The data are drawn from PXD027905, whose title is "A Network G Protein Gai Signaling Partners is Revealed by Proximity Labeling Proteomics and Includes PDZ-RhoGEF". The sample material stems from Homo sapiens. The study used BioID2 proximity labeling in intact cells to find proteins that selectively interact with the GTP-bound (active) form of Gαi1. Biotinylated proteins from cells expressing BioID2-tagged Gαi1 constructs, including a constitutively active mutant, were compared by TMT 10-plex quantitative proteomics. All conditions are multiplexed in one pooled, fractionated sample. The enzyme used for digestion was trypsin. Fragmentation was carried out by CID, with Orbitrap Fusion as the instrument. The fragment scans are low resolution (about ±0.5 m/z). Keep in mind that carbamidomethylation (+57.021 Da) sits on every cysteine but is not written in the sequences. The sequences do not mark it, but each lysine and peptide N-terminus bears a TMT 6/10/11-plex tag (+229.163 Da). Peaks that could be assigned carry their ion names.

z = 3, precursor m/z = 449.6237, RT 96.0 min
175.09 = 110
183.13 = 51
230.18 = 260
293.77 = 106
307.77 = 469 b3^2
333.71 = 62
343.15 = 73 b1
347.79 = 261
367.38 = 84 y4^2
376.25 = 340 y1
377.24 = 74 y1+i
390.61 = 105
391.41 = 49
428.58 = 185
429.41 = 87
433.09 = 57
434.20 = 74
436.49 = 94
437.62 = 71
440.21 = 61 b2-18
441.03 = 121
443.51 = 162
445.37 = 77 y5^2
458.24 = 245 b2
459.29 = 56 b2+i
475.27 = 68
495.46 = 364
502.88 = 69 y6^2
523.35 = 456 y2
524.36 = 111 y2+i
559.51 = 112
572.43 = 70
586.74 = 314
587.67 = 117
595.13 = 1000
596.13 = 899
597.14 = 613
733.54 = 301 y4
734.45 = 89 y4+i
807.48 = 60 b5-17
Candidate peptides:
1) IDRPLFK [0.98]
Modified residues: only the fixed ones
Formula: C58[13C]8H109N13[15N]2O14
Calculated monoisotopic mass: 1345.8488 Da
Precursor error: +0.4 ppm
Intensity explained: 32%
Backbone bonds with an ion: 5 of 6
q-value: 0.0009
Neutral mass: 1345.849 Da